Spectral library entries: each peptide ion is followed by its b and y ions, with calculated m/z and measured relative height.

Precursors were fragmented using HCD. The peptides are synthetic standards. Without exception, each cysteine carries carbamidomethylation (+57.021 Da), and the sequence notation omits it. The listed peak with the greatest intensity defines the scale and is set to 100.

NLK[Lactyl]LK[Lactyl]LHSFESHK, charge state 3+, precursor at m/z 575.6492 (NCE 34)
147.113|55 <y1>
228.134|39 <b2>
284.172|18 <y2>
371.204|24 <y3>
428.250|44 <b3>
436.206|11 <y7++>
492.749|11 <y8++>
500.246|10 <y4>
592.807|42 <y9++>
647.315|15 <y5>
649.349|77 <y10++>
734.347|52 <y6>
749.407|100 <y11++>
805.949|8 <y12++>
871.406|62 <y7>
984.490|49 <y8>
1184.606|26 <y9>
1297.690|6 <y10>

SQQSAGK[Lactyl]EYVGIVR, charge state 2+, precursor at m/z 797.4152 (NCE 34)
175.119|37 <y1>
216.098|62 <b2>
274.187|12 <y2>
344.156|20 <b3>
387.271|5 <y3>
444.293|38 <y4>
543.361|10 <y5>
706.425|38 <y6>
835.467|53 <y7>
1035.583|21 <y8>
1092.605|100 <y9>
1163.642|53 <y10>
1250.674|83 <y11>
1378.733|39 <y12>

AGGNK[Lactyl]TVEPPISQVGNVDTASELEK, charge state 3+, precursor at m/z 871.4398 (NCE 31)
129.066|3 <b2>
147.113|15 <y1>
186.087|1 <b3>
276.155|7 <y2>
300.130|11 <b4>
389.239|27 <y3>
463.733|20 <b9++>
496.251|5 <y9++>
500.246|48 <b5>
512.259|21 <b10++>
518.282|4 <y4>
553.272|5 <y10++>
601.294|10 <b6>
605.314|16 <y5>
631.317|6 <y12++>
676.346|14 <b13++>
676.351|14 <y6>
700.362|27 <b7>
777.399|18 <y7>
829.405|64 <b8>
843.931|1 <y16++>
892.426|100 <y8>
926.458|19 <b9>
991.494|18 <y9>
1105.537|22 <y10>
1112.540|2 <b22++>
1136.595|13 <b11>
1162.559|66 <y11>
1214.116|2 <y22++>
1223.627|1 <b12>
1261.627|30 <y12>
1351.685|3 <b13>
1389.686|3 <y13>
1476.718|2 <y14>

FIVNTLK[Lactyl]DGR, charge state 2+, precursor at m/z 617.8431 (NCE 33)
175.119|39 <y1>
232.140|34 <y2>
261.160|74 <b2>
347.167|9 <y3>
547.283|19 <y4>
660.367|10 <y5>
761.415|21 <y6>
875.458|70 <y7>
974.527|100 <y8>

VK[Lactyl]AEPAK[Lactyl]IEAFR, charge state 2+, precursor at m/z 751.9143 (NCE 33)
175.119|12 <y1>
300.192|37 <b2>
322.187|2 <y2>
371.229|22 <b3>
393.224|5 <y3>
500.271|6 <b4>
502.282|8 <y8++>
522.267|6 <y4>
635.351|7 <y5>
702.380|1 <y11++>
835.467|5 <y6>
868.477|1 <b7>
906.504|5 <y7>
1003.557|100 <y8>
1132.600|25 <y9>
1203.637|81 <y10>
1403.753|2 <y11>

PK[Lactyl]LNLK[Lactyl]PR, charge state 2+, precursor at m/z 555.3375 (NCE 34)
175.119|9 <y1>
272.172|16 <y2>
298.176|43 <b2>
411.260|10 <b3>
472.288|13 <y3>
506.811|2 <y7++>
525.303|5 <b4>
585.372|11 <y4>
638.387|3 <b5>
699.415|43 <y5>
812.499|100 <y6>
838.503|1 <b6>
1012.615|49 <y7>

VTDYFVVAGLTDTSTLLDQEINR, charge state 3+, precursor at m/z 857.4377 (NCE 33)
175.119|25 <y1>
201.123|19 <b2>
266.148|2 <y4++>
289.162|23 <y2>
316.150|22 <b3>
330.177|2 <y5++>
402.246|21 <y3>
479.214|9 <b4>
531.289|17 <y4>
626.282|29 <b5>
659.347|60 <y5>
725.350|31 <b6>
753.376|4 <y13++>
774.374|100 <y6>
824.419|12 <b7>
887.458|94 <y7>
895.456|8 <b8>
952.477|20 <b9>
1000.542|37 <y8>
1065.562|5 <b10>
1101.590|28 <y9>
1188.622|29 <y10>
1281.636|3 <b12>
1289.670|16 <y11>
1382.684|3 <b13>
1404.697|12 <y12>
1469.716|3 <b14>
1505.744|14 <y13>
1675.850|5 <y15>

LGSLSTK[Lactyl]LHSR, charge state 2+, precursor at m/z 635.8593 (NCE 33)
171.113|15 <b2>
175.119|16 <y1>
258.145|33 <b3>
262.151|23 <y2>
371.229|2 <b4>
399.210|24 <y3>
407.233|5 <y6++>
450.749|16 <y7++>
507.291|9 <y8++>
512.294|24 <y4>
550.807|10 <y9++>
579.317|21 <y10++>
712.410|24 <y5>
759.425|2 <b7>
813.458|39 <y6>
900.490|100 <y7>
1009.568|3 <b9>
1013.574|14 <y8>
1096.600|2 <b10>
1100.606|10 <y9>
1157.627|19 <y10>

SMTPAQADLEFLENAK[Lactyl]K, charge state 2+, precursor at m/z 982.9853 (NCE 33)
147.113|38 <y1>
219.080|100 <b2>
320.127|42 <b3>
347.229|98 <y2>
418.266|51 <y3>
488.217|9 <b5>
532.309|84 <y4>
616.276|6 <b6>
661.352|76 <y5>
687.313|13 <b7>
774.436|65 <y6>
823.425|39 <y14++>
873.949|5 <y15++>
921.504|90 <y7>
1050.547|75 <y8>
1163.631|59 <y9>
1278.658|92 <y10>
1304.619|13 <b12>
1349.695|93 <y11>
1477.753|33 <y12>
1548.790|27 <y13>
1645.843|42 <y14>

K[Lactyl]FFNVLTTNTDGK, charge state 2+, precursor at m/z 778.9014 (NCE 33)
147.113|9 <y1>
204.134|25 <y2>
319.161|17 <y3>
348.192|75 <b2>
420.209|23 <y4>
495.260|50 <b3>
512.279|2 <b8++>
534.252|34 <y5>
609.303|20 <b4>
635.299|39 <y6>
708.372|23 <b5>
736.347|72 <y7>
849.431|100 <y8>
948.500|30 <y9>
1062.543|43 <y10>
1209.611|74 <y11>
1356.679|15 <y12>

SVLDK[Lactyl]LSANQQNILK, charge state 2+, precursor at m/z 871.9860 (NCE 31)
147.113|29 <y1>
187.108|67 <b2>
260.197|33 <y2>
300.192|22 <b3>
373.281|7 <y3>
415.219|24 <b4>
487.324|22 <y4>
564.798|1 <b10++>
615.335|31 <b5>
628.828|1 <b11++>
664.880|5 <y11++>
728.419|15 <b6>
743.441|13 <y6>
815.451|5 <b7>
857.484|26 <y7>
886.488|1 <b8>
928.521|37 <y8>
1000.531|3 <b9>
1015.553|100 <y9>
1128.637|62 <y10>
1256.648|1 <b11>
1328.753|13 <y11>
1443.780|12 <y12>
1483.775|1 <b13>
1556.864|6 <y13>

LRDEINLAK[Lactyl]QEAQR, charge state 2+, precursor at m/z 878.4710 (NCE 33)
175.119|100 <y1>
270.192|11 <b2>
303.178|11 <y2>
374.215|45 <y3>
385.219|28 <b3>
503.257|10 <y4>
514.262|23 <b4>
627.346|11 <b5>
631.316|17 <y5>
741.389|15 <b6>
821.929|18 <y13++>
831.432|33 <y6>
854.473|16 <b7>
902.469|52 <y7>
925.510|24 <b8>
1015.553|14 <y8>
1125.626|30 <b9>
1129.596|50 <y9>
1242.680|37 <y10>
1253.685|10 <b10>
1371.723|29 <y11>
1382.727|45 <b11>
1453.765|41 <b12>
1486.750|57 <y12>
1581.823|30 <b13>

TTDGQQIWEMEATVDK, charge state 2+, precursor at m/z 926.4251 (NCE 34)
147.113|15 <y1>
203.103|18 <b2>
262.140|33 <y2>
318.130|4 <b3>
361.208|16 <y3>
375.151|4 <b4>
462.256|33 <y4>
503.210|12 <b5>
533.293|33 <y5>
631.268|21 <b6>
662.336|23 <y6>
744.352|7 <b7>
793.376|38 <y7>
922.419|35 <y8>
1059.474|4 <b9>
1108.498|100 <y9>
1221.582|41 <y10>
1349.641|16 <y11>
1534.721|8 <y13>
1649.748|7 <y14>